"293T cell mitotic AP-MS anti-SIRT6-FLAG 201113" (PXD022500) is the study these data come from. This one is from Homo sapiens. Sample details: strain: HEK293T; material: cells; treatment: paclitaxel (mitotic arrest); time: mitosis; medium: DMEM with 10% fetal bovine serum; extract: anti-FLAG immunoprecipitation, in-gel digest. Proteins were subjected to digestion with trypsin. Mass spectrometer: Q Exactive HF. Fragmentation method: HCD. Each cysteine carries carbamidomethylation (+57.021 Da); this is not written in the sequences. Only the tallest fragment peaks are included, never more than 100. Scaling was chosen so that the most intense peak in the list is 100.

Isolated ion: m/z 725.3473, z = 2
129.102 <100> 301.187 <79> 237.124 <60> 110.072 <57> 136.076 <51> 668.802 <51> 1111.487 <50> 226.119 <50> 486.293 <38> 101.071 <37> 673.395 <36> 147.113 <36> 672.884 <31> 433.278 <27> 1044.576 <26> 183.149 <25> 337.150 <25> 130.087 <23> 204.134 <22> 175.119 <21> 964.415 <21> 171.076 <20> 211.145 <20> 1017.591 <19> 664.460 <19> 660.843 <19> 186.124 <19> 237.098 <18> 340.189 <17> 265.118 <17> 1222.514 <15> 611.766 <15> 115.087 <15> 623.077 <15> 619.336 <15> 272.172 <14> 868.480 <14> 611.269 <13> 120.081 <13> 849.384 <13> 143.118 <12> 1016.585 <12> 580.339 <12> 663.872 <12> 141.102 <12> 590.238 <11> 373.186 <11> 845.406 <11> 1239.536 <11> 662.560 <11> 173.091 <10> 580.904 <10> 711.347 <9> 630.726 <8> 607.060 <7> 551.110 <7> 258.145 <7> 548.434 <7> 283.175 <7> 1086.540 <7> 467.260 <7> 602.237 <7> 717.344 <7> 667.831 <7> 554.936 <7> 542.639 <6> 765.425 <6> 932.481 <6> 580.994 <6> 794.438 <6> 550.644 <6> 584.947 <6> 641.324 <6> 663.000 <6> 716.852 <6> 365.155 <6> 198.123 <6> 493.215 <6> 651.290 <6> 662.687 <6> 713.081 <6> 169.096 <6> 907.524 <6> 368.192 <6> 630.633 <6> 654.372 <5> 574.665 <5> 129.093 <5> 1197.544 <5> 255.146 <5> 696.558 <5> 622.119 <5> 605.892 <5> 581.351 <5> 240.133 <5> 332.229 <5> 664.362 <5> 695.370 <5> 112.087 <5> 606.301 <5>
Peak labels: 101.071 -> immonium Q, 120.081 -> immonium F, 129.102 -> y1-H2O, 130.087 -> y1-NH3, 147.113 -> y1, 183.149 -> a2, 211.145 -> b2, 332.229 -> y3, 373.186 -> int(PQF), 433.278 -> y4, 611.269 -> y11-H2O^2, 611.766 -> y11-NH3^2, 619.336 -> y6, 668.802 -> y12^2, 717.344 -> y7-NH3, 849.384 -> y8, 964.415 -> y9, 1111.487 -> y10, 1222.514 -> y11-NH3, 1239.536 -> y11
Rank 1: LPQFDDDADTGKK (secure, 98%)
PTMs: none
Calculated monoisotopic mass: 1448.6783 Da
Cleavages seen: 9 of 12
From protein: Zinc finger HIT domain-containing protein 1 (ZNHIT1, O43257)
Location: 55-67
Protein's organism: Homo sapiens
Order not fixed by the main ion series: A8-D9, G11-K12